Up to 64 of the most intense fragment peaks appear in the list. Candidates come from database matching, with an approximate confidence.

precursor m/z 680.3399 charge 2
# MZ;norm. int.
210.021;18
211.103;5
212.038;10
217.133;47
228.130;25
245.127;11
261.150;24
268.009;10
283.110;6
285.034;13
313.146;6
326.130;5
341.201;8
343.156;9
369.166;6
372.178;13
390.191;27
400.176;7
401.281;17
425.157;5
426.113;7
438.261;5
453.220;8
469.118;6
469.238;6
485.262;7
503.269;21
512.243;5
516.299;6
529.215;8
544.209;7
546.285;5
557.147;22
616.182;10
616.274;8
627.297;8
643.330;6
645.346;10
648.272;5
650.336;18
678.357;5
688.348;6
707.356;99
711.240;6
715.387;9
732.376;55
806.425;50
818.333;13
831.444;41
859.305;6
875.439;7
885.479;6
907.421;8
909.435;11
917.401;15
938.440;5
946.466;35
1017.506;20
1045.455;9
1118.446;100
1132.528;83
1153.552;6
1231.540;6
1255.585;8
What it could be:
1. NLDADVSEDLLR (prob. 99%)
Calculated mass: 1358.6678 Da
Precursor mass error: -1.9 ppm
Intensity explained: 30%
Bonds covered: 7 of 11
Precursor neutral mass: 1358.665 Da
Order taken from the database: N1-L2, E8-D9, L10-R12
Peak assignments: 401.281 y3, 645.346 y5, 732.376 y6, 831.444 y7, 946.466 y8, 1017.506 y9, 1132.528 y10, 228.130 b2, 343.156 b3, 529.215 b5, 211.103 b2-NH3, 326.130 b3-NH3

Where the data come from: The sample material stems from Arabidopsis thaliana. The sample: extract: IgG bead affinity purification, in-gel tryptic digest. The sample was digested using trypsin. The data come from maXis.